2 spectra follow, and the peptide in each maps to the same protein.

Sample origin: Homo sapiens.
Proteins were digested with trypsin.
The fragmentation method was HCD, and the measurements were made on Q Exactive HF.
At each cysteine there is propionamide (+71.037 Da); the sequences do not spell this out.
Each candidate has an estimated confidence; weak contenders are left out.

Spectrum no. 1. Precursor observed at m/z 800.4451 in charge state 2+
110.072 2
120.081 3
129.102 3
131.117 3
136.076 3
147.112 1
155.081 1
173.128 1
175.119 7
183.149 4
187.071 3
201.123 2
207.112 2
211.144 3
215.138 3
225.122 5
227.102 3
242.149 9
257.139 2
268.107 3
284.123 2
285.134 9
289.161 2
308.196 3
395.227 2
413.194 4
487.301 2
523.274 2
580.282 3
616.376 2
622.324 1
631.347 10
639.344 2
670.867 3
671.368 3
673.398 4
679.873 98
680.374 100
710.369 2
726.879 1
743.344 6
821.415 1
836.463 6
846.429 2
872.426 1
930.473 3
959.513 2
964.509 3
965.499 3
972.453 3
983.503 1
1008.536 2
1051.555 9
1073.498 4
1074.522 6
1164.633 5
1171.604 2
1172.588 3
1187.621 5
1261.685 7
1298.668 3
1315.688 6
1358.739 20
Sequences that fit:
- LQPPLSQYSVQALR, 99%
Assignments:
110.072 2 unknown
120.081 3 unknown
129.102 3 unknown
131.117 3 unknown
136.076 3 immonium Y
147.112 1 unknown
155.081 1 unknown
173.128 1 internal LS-CO
175.119 7 y1
183.149 4 internal PL-CO
187.071 3 unknown
201.123 2 internal LS
207.112 2 unknown
211.144 3 internal PL
215.138 3 unknown
225.122 5 b2-NH3
227.102 3 unknown
242.149 9 b2
257.139 2 unknown
268.107 3 unknown
284.123 2 unknown
285.134 9 unknown
289.161 2 unknown
308.196 3 internal PPL
395.227 2 internal PPLS
413.194 4 unknown
487.301 2 y4
523.274 2 unknown
580.282 3 unknown
616.376 2 unknown
622.324 1 unknown
631.347 10 y11^2+
639.344 2 unknown
670.867 3 y12-H2O^2+
671.368 3 y12-H2O^2+ isotope
673.398 4 y6
679.873 98 y12^2+
680.374 100 y12^2+ isotope
710.369 2 unknown
726.879 1 unknown
743.344 6 unknown
821.415 1 unknown
836.463 6 y7
846.429 2 unknown
872.426 1 unknown
930.473 3 unknown
959.513 2 unknown
964.509 3 unknown
965.499 3 unknown
972.453 3 unknown
983.503 1 unknown
1008.536 2 unknown
1051.555 9 y9
1073.498 4 unknown
1074.522 6 unknown
1164.633 5 y10
1171.604 2 unknown
1172.588 3 unknown
1187.621 5 unknown
1261.685 7 y11
1298.668 3 unknown
1315.688 6 unknown
1358.739 20 y12

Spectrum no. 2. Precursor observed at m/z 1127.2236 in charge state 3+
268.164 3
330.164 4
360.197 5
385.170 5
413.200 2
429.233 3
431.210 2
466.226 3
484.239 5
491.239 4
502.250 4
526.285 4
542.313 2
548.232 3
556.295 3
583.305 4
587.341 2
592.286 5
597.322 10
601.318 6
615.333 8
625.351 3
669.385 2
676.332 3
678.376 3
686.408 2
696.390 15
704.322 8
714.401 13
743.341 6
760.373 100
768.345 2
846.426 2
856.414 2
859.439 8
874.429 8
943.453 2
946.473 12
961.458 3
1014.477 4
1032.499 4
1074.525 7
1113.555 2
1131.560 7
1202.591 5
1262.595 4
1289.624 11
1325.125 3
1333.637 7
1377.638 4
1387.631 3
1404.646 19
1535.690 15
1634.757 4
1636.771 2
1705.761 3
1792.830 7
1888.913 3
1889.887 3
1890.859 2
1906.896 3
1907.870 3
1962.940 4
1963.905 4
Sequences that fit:
- ATLTDLVPGTEYGVGISAVMN[Deamidated]SQQSVPATMNAR, 99%
Assignments:
268.164 3 b3-H2O
330.164 4 internal LTD
360.197 5 y3
385.170 5 internal PGTE
413.200 2 unknown
429.233 3 internal TDLV
431.210 2 internal TLTD
466.226 3 unknown
484.239 5 b5-H2O
491.239 4 y4
502.250 4 b5
526.285 4 unknown
542.313 2 unknown
548.232 3 internal PGTEY
556.295 3 unknown
583.305 4 unknown
587.341 2 a6
592.286 5 y5
597.322 10 b6-H2O
601.318 6 unknown
615.333 8 b6
625.351 3 unknown
669.385 2 unknown
676.332 3 unknown
678.376 3 unknown
686.408 2 a7
696.390 15 b7-H2O
704.322 8 unknown
714.401 13 b7
743.341 6 y7-NH3
760.373 100 y7
768.345 2 y14^2+
846.426 2 unknown
856.414 2 unknown
859.439 8 y8
874.429 8 unknown
943.453 2 unknown
946.473 12 y9
961.458 3 unknown
1014.477 4 unknown
1032.499 4 unknown
1074.525 7 y10
1113.555 2 unknown
1131.560 7 unknown
1202.591 5 y11
1262.595 4 unknown
1289.624 11 y12
1325.125 3 y26-NH3^2+
1333.637 7 y26^2+
1377.638 4 unknown
1387.631 3 y13-NH3
1404.646 19 y13
1535.690 15 y14
1634.757 4 y15
1636.771 2 unknown
1705.761 3 unknown
1792.830 7 y17
1888.913 3 unknown
1889.887 3 unknown
1890.859 2 unknown
1906.896 3 unknown
1907.870 3 unknown
1962.940 4 y19
1963.905 4 unknown

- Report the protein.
  Tenascin-R (TNR, Q92752).

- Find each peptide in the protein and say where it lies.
  LQPPLSQYSVQALR (552-565), ATLTDLVPGTEYGVGISAVMNSQQSVPATMNAR (651-683).

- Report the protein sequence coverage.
  3%, that is 47 of 1358 residues.